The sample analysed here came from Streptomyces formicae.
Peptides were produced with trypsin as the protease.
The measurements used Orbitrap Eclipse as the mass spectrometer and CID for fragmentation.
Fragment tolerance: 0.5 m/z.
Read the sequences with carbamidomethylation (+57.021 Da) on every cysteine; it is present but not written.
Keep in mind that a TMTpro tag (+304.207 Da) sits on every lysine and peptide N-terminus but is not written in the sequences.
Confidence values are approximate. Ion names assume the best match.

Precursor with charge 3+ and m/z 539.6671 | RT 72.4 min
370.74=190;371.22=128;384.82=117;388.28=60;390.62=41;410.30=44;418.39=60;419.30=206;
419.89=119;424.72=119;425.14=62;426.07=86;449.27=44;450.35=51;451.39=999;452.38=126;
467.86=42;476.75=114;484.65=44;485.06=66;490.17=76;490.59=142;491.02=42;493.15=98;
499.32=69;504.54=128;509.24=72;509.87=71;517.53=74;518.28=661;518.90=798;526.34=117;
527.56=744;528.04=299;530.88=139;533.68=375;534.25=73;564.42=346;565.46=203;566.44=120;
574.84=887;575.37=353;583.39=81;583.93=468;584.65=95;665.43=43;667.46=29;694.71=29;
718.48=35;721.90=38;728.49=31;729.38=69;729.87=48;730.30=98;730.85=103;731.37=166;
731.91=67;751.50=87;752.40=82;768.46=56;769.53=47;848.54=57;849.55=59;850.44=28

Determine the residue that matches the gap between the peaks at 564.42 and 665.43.
It works out to 101.01, which fits threonine (T) (residue mass 101.05).

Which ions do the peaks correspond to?
y_1 451.39
y_2 564.42
y_3 665.43
y_5^2+ 419.30
b_1 418.39
b_7^2+ 476.75
b_8^2+ 527.56
b_9^2+ 583.93
b_9-18^2+ 574.84
a_3 or b_8-18^2+ 518.28
precursor-18^3+ 533.68
y_1 13C 452.38

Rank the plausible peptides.
LAGAYATTLK (99%)

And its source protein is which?
Mannose-1-phosphate guanylyltransferase / Phosphomannomutase (KY5_1117c, A0A291Q3S1), residues 406 to 415; number of other genes with the same peptide: 1.

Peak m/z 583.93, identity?
m/z 583.93 corresponds to b_9^2+, i.e. the first 9 residues (LAGAYATTL), charge 2+.